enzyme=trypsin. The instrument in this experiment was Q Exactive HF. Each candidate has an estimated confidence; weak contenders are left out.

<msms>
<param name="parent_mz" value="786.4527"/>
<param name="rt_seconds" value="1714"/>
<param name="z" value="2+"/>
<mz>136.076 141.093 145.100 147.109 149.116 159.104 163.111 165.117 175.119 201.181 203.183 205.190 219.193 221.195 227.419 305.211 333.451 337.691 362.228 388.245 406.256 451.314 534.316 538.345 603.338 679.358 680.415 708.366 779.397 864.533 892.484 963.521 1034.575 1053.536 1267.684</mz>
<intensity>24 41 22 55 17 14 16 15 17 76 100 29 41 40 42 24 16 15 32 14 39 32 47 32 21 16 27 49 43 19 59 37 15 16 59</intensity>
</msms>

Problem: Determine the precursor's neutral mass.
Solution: 1570.891 Da, from (m/z − 1.00728) × 2.

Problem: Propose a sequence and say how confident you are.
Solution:
* [iTRAQ8plex]-TQC[Propionamide]ALAASK[iTRAQ8plex]	good

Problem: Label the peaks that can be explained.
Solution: b5 = 892.48, b3 = 708.37, b2 = 534.32, b4 = 779.40, b1 = 406.26, b6 = 963.52, y1 = 451.31, y2 = 538.35, y4 = 680.42, cleaved tag = 305.21, y6 = 864.53, b7 = 1034.58, y5-H2O++ = 388.25

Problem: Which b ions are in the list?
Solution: b1, b2, b3, b4, b5, b6 and b7.

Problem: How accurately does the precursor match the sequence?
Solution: The calculated m/z equals 786.4554; accordingly, the error equals -3.4 ppm.

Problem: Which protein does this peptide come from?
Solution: Vacuolar protein sorting-associated protein 35 (VPS35, A0A452G510), residues 651 to 659; it is shared, with other genes numbering 1.

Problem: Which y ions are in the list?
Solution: y1, y2, y4 and y6.